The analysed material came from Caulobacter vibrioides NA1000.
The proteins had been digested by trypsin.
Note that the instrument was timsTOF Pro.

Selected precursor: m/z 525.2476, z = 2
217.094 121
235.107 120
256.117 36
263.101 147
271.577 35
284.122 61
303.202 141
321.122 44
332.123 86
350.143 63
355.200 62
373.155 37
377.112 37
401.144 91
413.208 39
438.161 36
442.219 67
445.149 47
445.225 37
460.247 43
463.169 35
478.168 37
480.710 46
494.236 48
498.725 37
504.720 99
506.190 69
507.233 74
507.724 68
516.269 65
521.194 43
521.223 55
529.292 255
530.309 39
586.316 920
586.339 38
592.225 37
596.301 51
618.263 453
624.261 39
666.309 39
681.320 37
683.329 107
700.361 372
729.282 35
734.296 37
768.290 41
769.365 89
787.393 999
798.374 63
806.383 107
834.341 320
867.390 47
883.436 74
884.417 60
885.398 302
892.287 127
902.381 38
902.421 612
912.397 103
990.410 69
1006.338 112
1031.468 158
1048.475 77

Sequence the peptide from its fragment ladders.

Precursor at m/z 525.2476 and 2+, hence neutral mass 1048.481 Da.

y ladder as read from the C-terminus, with water plus a proton (19.018) as the base:
y? 303.202: +284.184 = a gap that could be K + R
y? 529.292: +226.090 = a gap that could be E + P
y? 586.316: +57.024 = G
y? 700.361: +114.045 = N
y? 787.393: +87.032 = S
y? 902.421: +115.028 = D
Taking the last y ion from MH+ leaves 147.07 = F

b series, reading in from the N-terminus, initial value a proton (1.007):
b2 263.101: +262.094 = a gap that could be D + F, or M + M
b? 521.194: +258.093 = a mass that would fit E + E
b? 618.263: +97.069 = P

Joining the ladders at b 618.263 and y 303.202: 129.03 = E

Result: FDSNGPE[284.184 Da], incomplete where a mass is shown.

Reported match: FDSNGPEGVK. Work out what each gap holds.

GVK weighs 284.185, for the gap of 284.184.
The whole peptide comes to 1048.483 Da, against 1048.481 measured.

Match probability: 99%
Fragment ions:
303.202 y3 +GVK
529.292 y5 +PE
586.316 y6 +G
700.361 y7 +N
787.393 y8 +S
902.421 y9 +D
263.101 b2 +FD
521.194 b5 +SNG
618.263 b6 +P
683.329 y7-NH3
884.417 y9-H2O
885.398 y9-NH3
332.123 b3-H2O
729.282 b7-H2O
235.107 a2
284.122 internal-GPE